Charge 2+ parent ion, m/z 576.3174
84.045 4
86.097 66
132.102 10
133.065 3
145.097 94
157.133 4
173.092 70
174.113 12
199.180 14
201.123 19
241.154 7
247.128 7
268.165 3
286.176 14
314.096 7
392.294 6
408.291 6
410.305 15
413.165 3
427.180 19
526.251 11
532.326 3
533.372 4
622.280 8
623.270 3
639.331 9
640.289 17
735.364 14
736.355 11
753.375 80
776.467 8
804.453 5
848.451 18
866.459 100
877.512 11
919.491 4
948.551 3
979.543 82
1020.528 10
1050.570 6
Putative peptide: unidentified
Measured neutral mass: 1150.620 Da

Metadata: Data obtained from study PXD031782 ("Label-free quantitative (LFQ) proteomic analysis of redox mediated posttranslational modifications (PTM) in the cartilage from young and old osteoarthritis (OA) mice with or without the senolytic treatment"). The origin of the sample is Mus musculus. Sample conditions: strain: C57BL/6; material: knee joint cartilage; health: osteoarthritis (anterior cruciate ligament transection). Protein cleavage by trypsin. Tandem mass spectra were obtained on Q Exactive HF.